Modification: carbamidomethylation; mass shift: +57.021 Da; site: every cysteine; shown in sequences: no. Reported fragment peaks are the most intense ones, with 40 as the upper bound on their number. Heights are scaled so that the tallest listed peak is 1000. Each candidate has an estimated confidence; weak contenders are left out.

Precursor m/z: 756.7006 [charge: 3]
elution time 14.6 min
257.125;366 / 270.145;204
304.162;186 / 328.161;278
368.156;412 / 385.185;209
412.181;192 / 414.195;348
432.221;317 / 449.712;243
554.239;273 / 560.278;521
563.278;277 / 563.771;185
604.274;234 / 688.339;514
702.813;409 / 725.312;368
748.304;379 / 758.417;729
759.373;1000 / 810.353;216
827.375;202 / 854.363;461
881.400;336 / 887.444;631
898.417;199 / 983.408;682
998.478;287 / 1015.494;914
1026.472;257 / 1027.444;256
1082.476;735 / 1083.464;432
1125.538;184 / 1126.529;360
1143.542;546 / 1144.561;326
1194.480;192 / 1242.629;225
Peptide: QQQWQQAQVQQQAQQQER, probability 0.99
Mods: none
Theoretical neutral mass: 2267.0792 Da
Share of listed intensity explained: 59%
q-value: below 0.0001
Protein match: Uncharacterized protein (MXAN_2782, Q1D8M4)
Residues: 141-158
Species: Myxococcus xanthus
Order not fixed by the main ion series: W4-Q6, E17-R18
Annotated peaks: 304.162 = y2 | 432.221 = y3 | 560.278 = y4 | 688.339 = y5 | 759.373 = y6 | 887.444 = y7 | 1015.494 = y8 | 1143.542 = y9 | 1242.629 = y10 | 257.125 = b2 | 385.185 = b3 | 827.375 = b6 | 898.417 = b7 | 1026.472 = b8 | 1125.538 = b9 | 998.478 = y8-NH3 | 1126.529 = y9-NH3 | 563.278 = y9-H2O++ | 563.771 = y9-NH3++ | 368.156 = b3-NH3 | 554.239 = b4-NH3 | 810.353 = b6-NH3 | 881.400 = b7-NH3 | 328.161 = internal-QQA
Looks chimeric with: ADGSVVESYGENER, charge 2, m/z 756.33; its peaks: 604.274 = y5 | 854.363 = y7 | 983.408 = y8 | 1082.476 = y9

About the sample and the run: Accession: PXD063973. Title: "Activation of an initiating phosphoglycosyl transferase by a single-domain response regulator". Sample: Myxococcus xanthus DK 1622. Sample conditions: strain: DK1622 background; material: cells. Proteolysis was carried out with trypsin. The instrument was Orbitrap Exploris 480, and the fragmentation method was HCD.